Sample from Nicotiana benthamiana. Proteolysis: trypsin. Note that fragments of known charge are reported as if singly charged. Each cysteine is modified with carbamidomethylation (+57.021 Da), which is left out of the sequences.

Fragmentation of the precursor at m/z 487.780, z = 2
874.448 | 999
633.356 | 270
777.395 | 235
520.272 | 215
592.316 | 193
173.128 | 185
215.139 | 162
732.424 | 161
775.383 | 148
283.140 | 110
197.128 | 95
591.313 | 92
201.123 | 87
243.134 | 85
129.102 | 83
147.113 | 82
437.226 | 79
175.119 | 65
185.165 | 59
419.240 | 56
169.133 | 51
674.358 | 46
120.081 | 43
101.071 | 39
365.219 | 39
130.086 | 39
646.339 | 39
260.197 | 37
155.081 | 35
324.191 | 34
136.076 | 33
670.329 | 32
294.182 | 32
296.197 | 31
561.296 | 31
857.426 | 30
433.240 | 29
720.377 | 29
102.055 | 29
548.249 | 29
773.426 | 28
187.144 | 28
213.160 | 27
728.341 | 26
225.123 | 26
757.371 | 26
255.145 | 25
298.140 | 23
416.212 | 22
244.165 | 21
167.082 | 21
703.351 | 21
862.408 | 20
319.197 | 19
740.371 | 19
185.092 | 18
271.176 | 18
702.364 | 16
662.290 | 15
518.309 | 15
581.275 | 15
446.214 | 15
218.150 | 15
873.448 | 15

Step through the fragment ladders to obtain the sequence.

For the precursor at m/z 487.780 in charge state 2+, the neutral mass is 973.545 Da.

y series | from C-terminus | start H2O + H+ (19.018):
y1 147.113: +128.095 = K
y2 218.150: +71.037 = A
y3 319.197: +101.047 = T
y4 433.240: +114.043 = N
y5 520.272: +87.032 = S
y6 633.356: +113.084 = L/I
y7 732.424: +99.068 = V
Spacing between the final y ion and MH+: 242.13 = tentatively E + L/I, or K + N, order unknown

Combined: <gap 242.13>VLSNTAK. These steps give only the mass of each gap. Read L as L or I.

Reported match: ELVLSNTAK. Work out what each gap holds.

EL accounts for the 242.13 gap (calc. 242.127).
The peptide's calculated mass is 973.544 Da.

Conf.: 99%
Peak identities: a1 (102.055) | y1-H2O (129.102) | y1-NH3 (130.086) | y1 (147.113) | y2-NH3 (201.123) | a2 (215.139) | y2 (218.150) | b2-H2O (225.123) | b2 (243.134) | y3 (319.197) | b3-H2O (324.191) | y4-NH3 (416.212) | y4 (433.240) | y5 (520.272) | y6 (633.356) | y7 (732.424)